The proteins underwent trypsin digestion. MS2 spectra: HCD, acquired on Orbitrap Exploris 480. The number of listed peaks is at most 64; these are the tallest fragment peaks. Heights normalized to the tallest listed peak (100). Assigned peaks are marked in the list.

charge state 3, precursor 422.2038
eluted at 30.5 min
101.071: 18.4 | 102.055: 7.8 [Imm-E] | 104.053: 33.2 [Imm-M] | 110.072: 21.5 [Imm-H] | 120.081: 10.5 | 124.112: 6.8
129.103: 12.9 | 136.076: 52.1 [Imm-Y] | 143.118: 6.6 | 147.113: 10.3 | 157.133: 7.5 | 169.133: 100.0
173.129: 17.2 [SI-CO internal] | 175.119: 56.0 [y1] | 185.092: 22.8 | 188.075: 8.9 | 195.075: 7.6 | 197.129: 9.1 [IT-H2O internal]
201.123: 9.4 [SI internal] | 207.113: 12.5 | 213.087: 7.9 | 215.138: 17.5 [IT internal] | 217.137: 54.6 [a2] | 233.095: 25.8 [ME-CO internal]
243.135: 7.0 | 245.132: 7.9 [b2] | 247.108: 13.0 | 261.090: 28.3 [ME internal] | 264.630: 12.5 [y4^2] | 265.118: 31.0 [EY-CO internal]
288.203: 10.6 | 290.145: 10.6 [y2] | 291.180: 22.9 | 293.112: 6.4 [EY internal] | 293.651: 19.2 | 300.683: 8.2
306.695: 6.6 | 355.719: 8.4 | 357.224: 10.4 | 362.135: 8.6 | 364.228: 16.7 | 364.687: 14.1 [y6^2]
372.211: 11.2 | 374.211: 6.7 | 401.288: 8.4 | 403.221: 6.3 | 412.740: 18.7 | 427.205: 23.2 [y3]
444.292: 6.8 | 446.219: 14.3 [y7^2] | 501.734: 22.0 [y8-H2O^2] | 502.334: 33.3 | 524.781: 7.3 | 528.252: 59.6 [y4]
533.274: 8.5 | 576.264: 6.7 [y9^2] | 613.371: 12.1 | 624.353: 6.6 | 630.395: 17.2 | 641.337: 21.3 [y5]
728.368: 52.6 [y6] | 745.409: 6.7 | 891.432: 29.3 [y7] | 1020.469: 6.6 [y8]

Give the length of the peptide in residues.
A total of 10 residues.

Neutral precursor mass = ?
1263.590 Da, found by subtracting 1.00728 from the m/z and multiplying the difference by 3.

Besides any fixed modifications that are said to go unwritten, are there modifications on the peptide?
No reportable modification.

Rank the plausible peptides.
LMEYSITHDR [0.99]

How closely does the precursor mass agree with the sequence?
That is an error of -1.7 ppm, since the calculated m/z is 422.2045.

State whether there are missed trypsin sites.
The peptide contains none.